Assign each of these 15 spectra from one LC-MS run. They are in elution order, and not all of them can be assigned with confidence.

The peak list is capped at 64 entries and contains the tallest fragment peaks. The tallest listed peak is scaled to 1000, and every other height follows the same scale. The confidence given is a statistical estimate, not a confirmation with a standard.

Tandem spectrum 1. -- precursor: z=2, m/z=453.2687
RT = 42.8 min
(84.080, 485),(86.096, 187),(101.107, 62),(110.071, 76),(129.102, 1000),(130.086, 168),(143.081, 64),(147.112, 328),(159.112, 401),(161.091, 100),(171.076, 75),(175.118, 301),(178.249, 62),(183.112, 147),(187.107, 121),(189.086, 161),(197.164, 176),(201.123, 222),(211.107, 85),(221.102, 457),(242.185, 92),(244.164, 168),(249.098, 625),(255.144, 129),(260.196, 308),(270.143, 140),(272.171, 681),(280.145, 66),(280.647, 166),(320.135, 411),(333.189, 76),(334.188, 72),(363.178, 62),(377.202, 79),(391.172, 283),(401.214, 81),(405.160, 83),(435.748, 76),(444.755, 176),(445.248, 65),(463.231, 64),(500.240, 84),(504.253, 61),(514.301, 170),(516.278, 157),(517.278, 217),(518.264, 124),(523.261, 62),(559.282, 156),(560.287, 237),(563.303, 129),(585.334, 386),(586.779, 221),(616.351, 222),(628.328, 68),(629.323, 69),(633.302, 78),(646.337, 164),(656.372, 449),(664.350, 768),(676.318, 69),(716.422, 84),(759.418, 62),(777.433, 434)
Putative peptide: KLTSSEIK
ID confidence: 0.99
Next best: none
Matched intensity: 35% | Stretches of unproven order: S4-E6
Interpreted peaks: 129.102 -> y_1-H2O; 664.350 -> y_6; 84.080 -> immonium K-NH3; 777.433 -> y_7; 147.112 -> y_1; 260.196 -> y_2; 86.096 -> immonium L/I; 444.755 -> parent-NH3++; 130.086 -> y_1-NH3; 646.337 -> b_6; 563.303 -> y_5; 242.185 -> b_2; 405.160 -> int(TSSE); 628.328 -> b_6-H2O; 759.418 -> b_7; 101.107 -> a_1

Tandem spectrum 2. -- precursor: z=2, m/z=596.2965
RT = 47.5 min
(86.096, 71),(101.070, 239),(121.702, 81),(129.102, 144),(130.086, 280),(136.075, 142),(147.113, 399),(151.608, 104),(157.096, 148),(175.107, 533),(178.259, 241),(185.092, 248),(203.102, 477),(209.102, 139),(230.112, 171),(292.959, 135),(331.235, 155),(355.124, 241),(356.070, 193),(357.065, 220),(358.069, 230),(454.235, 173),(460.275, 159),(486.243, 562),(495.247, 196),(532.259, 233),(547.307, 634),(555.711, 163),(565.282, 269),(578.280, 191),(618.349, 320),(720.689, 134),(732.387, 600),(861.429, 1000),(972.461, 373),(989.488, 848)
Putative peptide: TTQENASEAIK
ID confidence: 0.99
Next best: none
Matched intensity: 71% | Stretches of unproven order: A9-I10
Interpreted peaks: 861.429 -> y_8; 989.488 -> y_9; 547.307 -> y_5; 732.387 -> y_7; 486.243 -> y_9-H2O++; 175.107 -> a_2; 203.102 -> b_2; 147.113 -> y_1; 972.461 -> y_9-NH3; 618.349 -> y_6; 130.086 -> y_1-NH3; 185.092 -> b_2-H2O; 101.070 -> immonium Q; 495.247 -> y_9++; 230.112 -> int(TQ); 460.275 -> y_4; 331.235 -> y_3; 129.102 -> y_1-H2O; 86.096 -> immonium L/I

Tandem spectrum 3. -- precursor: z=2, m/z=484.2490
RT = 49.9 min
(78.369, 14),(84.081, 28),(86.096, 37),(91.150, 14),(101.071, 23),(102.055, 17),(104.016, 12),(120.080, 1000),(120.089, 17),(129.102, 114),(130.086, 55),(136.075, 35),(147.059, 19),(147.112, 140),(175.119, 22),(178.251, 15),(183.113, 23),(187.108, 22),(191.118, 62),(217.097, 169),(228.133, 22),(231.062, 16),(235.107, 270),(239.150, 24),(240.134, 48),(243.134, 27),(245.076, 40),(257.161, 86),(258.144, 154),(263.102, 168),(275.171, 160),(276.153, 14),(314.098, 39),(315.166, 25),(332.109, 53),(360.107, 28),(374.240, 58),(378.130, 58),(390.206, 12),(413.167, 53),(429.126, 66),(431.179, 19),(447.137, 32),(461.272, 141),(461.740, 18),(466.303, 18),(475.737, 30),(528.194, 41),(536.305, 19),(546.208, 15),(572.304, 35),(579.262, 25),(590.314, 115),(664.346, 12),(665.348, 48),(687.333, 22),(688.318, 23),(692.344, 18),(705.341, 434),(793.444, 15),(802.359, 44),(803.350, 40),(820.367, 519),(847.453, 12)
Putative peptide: C[+71.0371]KEFIEK
ID confidence: 0.90
Next best: none
Interpreted peaks: 120.080 -> immonium F; 258.144 -> y_2-H2O; 147.112 -> y_1; 129.102 -> y_1-H2O; 130.086 -> y_1-NH3; 665.348 -> y_5; 86.096 -> immonium L/I; 475.737 -> parent-NH3++; 84.081 -> immonium K-NH3; 579.262 -> b_4; 147.059 -> a_1; 536.305 -> y_4; 692.344 -> b_5; 102.055 -> immonium E; 793.444 -> y_6; 276.153 -> y_2; 664.346 -> a_5
Another precursor seems to contribute: FDDESVQK (2+, m/z 484.22): 263.102 -> b_2; 275.171 -> y_2; 374.240 -> y_3; 378.130 -> b_3; 461.272 -> y_4; 590.314 -> y_5; 705.341 -> y_6; 820.367 -> y_7

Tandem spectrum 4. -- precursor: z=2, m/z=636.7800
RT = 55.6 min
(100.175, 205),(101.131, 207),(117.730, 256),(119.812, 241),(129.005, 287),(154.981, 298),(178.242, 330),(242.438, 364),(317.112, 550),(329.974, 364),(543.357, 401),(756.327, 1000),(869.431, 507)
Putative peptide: SNDSLTYNC[+71.0371]GK
ID confidence: 0.90
Next best: none
Interpreted peaks: 756.327 -> y_6; 317.112 -> b_3; 869.431 -> y_7

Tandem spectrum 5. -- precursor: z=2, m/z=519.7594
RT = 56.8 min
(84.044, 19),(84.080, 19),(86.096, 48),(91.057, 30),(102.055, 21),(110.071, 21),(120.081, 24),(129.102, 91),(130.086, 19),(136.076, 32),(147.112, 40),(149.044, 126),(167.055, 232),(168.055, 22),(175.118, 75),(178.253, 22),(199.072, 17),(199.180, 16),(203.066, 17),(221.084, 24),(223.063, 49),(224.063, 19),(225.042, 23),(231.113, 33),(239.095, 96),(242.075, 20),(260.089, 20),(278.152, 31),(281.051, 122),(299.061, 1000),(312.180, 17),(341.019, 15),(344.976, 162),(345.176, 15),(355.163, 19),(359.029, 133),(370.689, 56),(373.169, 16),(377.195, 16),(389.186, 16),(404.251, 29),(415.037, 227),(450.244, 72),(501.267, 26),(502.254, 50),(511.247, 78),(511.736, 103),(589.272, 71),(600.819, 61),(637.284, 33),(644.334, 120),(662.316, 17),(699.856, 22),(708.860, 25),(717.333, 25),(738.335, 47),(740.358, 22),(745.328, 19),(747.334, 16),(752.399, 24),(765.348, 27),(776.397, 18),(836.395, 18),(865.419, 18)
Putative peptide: RGYPDQFR
ID confidence: 0.90
Next best: none
Matched intensity: 11% | Stretches of unproven order: R1-Y3, P4-D5
Interpreted peaks: 511.247 -> parent-NH3++; 175.118 -> y_1; 450.244 -> y_3; 589.272 -> b_5; 136.076 -> immonium Y; 717.333 -> b_6; 120.081 -> immonium F; 84.044 -> immonium Q-NH3; 662.316 -> y_5; 377.195 -> b_3

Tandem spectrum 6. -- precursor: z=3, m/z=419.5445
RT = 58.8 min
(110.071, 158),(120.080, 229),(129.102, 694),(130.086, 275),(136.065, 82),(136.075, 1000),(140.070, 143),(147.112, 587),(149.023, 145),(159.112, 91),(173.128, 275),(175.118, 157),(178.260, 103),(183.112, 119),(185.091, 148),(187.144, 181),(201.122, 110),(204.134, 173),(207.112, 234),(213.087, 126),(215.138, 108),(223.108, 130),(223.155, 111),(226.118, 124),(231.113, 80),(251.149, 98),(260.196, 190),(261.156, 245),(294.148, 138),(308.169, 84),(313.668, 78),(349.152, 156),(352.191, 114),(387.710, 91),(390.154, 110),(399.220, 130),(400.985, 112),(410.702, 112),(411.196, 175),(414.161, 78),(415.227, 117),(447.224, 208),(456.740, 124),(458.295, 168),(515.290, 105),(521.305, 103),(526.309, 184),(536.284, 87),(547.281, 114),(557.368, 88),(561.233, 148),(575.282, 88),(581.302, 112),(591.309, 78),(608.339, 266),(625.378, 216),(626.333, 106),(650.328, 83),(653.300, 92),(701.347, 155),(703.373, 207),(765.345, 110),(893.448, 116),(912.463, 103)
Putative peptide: YSLKDNEIM[Oxidation]K
ID confidence: 0.99
Next best: none
Matched intensity: 36% | Stretches of unproven order: S2-L3, E7-I8
Interpreted peaks: 136.075 -> immonium Y; 129.102 -> y_1-H2O; 147.112 -> y_1; 130.086 -> y_1-NH3; 447.224 -> y_7++; 701.347 -> y_6-CH4SO; 294.148 -> y_2; 223.108 -> a_2; 415.227 -> y_7-CH4SO++; 893.448 -> y_7; 547.281 -> y_9++; 765.345 -> y_6; 536.284 -> y_4; 650.328 -> y_5

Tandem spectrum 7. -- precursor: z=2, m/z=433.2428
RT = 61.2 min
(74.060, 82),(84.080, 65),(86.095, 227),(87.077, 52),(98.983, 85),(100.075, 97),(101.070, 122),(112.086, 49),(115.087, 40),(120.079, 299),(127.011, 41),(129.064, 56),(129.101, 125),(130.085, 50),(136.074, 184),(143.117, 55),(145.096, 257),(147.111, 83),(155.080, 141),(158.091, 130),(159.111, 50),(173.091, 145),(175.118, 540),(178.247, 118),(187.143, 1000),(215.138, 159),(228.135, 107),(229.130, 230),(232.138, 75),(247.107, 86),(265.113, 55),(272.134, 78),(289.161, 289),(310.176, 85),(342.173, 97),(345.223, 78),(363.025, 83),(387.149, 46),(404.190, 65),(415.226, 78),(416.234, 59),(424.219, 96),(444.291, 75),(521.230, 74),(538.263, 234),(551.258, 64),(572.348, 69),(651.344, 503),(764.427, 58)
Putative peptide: TLINNYK
ID confidence: 0.99
Next best: none
Matched intensity: 45% | Stretches of unproven order: none
Interpreted peaks: 187.143 -> a_2; 651.344 -> y_5; 538.263 -> y_4; 86.095 -> immonium L/I; 136.074 -> immonium Y; 215.138 -> b_2; 129.101 -> y_1-H2O; 228.135 -> int(IN); 424.219 -> y_3; 310.176 -> y_2; 147.111 -> y_1; 74.060 -> a_1; 521.230 -> y_4-NH3; 84.080 -> immonium K-NH3; 764.427 -> y_6; 130.085 -> y_1-NH3

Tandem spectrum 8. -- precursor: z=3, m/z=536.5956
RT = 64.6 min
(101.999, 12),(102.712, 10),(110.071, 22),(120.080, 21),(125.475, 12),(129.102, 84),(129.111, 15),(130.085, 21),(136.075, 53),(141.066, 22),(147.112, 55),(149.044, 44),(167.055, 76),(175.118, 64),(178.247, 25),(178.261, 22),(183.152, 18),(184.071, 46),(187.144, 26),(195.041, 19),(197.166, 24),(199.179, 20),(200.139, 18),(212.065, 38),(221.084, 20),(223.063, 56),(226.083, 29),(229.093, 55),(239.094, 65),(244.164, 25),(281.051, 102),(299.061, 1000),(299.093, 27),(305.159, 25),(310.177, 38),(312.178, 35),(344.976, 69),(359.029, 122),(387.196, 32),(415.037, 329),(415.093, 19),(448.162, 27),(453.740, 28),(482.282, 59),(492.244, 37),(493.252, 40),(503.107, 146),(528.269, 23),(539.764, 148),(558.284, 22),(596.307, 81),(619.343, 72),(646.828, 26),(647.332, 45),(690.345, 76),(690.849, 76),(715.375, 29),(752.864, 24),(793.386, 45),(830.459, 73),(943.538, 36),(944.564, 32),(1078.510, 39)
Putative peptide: NNSTIGDLC[+71.0371]HGIHR
ID confidence: 0.90
Next best: none
Interpreted peaks: 539.764 -> y_9++; 596.307 -> y_10++; 690.849 -> y_12++ iso1; 690.345 -> y_12++; 619.343 -> y_5; 175.118 -> y_1; 482.282 -> y_4; 229.093 -> b_2; 793.386 -> y_6; 1078.510 -> y_9; 310.177 -> y_5++; 212.065 -> b_2-NH3; 312.178 -> y_2; 453.740 -> y_7++; 299.093 -> b_3-NH3; 646.828 -> y_11++; 110.071 -> immonium H

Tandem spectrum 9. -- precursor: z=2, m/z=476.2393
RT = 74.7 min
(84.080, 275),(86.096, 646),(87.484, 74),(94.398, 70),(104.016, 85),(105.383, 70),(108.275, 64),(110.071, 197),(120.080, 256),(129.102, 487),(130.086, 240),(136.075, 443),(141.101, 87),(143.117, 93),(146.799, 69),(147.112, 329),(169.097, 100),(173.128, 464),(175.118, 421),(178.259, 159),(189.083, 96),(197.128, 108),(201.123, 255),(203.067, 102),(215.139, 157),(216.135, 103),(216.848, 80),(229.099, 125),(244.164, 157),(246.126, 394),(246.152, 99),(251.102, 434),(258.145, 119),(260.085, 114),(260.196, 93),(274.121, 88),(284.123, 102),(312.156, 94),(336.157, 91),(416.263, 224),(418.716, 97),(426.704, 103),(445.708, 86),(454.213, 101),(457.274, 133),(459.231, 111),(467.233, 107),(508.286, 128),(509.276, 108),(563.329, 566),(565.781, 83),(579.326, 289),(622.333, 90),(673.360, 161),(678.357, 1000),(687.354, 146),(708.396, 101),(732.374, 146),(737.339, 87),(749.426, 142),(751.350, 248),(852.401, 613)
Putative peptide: VC[+71.0371]DFGLAR
ID confidence: 0.90
Next best: none
Interpreted peaks: 678.357 -> y_6; 86.096 -> immonium L/I; 852.401 -> y_7; 563.329 -> y_5; 175.118 -> y_1; 246.126 -> a_2; 120.080 -> immonium F; 416.263 -> y_4; 467.233 -> parent-H2O++; 426.704 -> y_7++; 246.152 -> y_2; 274.121 -> b_2

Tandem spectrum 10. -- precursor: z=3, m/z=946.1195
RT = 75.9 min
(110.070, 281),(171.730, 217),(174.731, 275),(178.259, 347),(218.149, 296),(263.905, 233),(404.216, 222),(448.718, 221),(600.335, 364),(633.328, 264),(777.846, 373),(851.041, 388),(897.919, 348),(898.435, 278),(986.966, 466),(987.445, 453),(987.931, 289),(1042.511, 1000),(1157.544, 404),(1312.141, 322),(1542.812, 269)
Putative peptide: ITAADALAHPYSAPYHDPTDEPVADAK
ID confidence: 0.90
Next best: none
Matched intensity: 51% | Stretches of unproven order: I1-H9, P10-A13, P14-H16, P18-E21, P22-V23, A24-D25, A26-K27
Interpreted peaks: 1042.511 -> y_10; 986.966 -> y_18++; 1157.544 -> y_11; 777.846 -> y_14++; 600.335 -> y_6; 897.919 -> b_17++; 218.149 -> y_2; 110.070 -> immonium H; 404.216 -> y_4

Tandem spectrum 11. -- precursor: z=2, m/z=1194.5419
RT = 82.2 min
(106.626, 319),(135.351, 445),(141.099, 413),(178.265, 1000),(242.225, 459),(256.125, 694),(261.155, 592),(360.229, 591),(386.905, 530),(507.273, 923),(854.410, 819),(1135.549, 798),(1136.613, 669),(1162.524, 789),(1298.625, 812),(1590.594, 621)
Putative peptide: GTPASWASM[Oxidation]NAYSGHSFIM[Oxidation]VNK
ID confidence: 0.60
Next best: none
Interpreted peaks: 1298.625 -> y_11; 1135.549 -> y_10; 256.125 -> b_3; 261.155 -> y_2; 360.229 -> y_3

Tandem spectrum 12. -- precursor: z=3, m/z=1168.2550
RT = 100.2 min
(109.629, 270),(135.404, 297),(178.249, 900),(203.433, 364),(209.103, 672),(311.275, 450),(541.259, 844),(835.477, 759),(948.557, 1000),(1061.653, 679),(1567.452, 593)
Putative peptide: HAFANPDKPALIYEADDESDNKIITFGELLR
ID confidence: 0.60
Next best: none
Interpreted peaks: 948.557 -> y_8; 541.259 -> b_5; 835.477 -> y_7; 1061.653 -> y_9; 209.103 -> b_2

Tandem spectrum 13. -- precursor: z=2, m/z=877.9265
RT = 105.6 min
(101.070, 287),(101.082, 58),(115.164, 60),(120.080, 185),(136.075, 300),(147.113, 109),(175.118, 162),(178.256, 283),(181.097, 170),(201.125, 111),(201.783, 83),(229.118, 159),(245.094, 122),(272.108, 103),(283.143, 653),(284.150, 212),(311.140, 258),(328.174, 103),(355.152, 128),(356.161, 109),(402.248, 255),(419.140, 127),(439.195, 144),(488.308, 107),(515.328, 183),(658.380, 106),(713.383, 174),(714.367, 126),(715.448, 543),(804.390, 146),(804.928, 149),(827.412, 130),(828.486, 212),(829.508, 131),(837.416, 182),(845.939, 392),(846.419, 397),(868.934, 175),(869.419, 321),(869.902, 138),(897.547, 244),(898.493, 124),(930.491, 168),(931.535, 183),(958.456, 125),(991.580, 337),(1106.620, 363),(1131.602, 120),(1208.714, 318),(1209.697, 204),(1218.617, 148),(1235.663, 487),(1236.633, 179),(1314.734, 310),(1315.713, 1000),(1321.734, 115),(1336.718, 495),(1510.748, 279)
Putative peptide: M[+15.9949]PC[+71.0371]TEDYLSLILNR
ID confidence: 0.90
Next best: none
Interpreted peaks: 715.448 -> y_6; 1336.718 -> y_11; 1235.663 -> y_10; 1106.620 -> y_9; 991.580 -> y_8; 869.419 -> parent-NH3++; 136.075 -> immonium Y; 1510.748 -> y_12; 402.248 -> y_3; 515.328 -> y_4; 868.934 -> parent-H2O++; 181.097 -> b_2-CH4SO; 175.118 -> y_1; 1218.617 -> y_10-NH3; 419.140 -> b_3; 245.094 -> b_2

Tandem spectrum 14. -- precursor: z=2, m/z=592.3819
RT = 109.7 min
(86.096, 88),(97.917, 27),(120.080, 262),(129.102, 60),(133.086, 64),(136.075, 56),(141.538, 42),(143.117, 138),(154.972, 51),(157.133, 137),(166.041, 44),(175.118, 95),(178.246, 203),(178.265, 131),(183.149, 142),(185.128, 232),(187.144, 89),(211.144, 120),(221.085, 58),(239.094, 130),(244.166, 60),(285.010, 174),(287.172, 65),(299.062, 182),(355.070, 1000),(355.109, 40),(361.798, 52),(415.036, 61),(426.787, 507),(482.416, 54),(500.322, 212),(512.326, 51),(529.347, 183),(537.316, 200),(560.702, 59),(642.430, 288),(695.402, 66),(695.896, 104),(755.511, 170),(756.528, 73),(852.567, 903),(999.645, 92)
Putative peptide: ALFPLLLQLR
ID confidence: 0.99
Next best: none
Matched intensity: 51% | Stretches of unproven order: A1-L2, L7-L9
Interpreted peaks: 852.567 -> y_7; 426.787 -> y_7++; 642.430 -> y_5; 120.080 -> immonium F; 185.128 -> b_2; 500.322 -> y_8++; 529.347 -> y_4; 755.511 -> y_6; 183.149 -> int(PL-CO); 157.133 -> a_2; 211.144 -> int(PL); 175.118 -> y_1; 999.645 -> y_8; 86.096 -> immonium L/I; 512.326 -> y_4-NH3

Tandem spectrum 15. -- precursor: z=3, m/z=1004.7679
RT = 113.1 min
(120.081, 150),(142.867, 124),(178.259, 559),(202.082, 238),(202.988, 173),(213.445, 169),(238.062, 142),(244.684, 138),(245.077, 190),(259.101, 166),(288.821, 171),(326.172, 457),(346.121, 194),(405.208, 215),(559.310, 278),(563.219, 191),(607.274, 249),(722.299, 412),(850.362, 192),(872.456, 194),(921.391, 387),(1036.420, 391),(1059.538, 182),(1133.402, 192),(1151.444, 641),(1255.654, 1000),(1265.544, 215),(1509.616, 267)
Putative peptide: NSGFDPLDVLAM[Oxidation]VEDELDDAQDSDETR
ID confidence: 0.90
Next best: none
Matched intensity: 44% | Stretches of unproven order: N1-S2, F4-L17, S23-D24, E25-R27
Interpreted peaks: 1151.444 -> y_10; 326.172 -> int(DPL); 722.299 -> y_6; 1036.420 -> y_9; 921.391 -> y_8; 607.274 -> y_5; 202.082 -> b_2; 405.208 -> y_3; 850.362 -> y_7; 259.101 -> b_3; 120.081 -> immonium F

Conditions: Sample details: organism: Saccharomyces cerevisiae. Digestion of the proteins employed trypsin. The fragments were produced by HCD.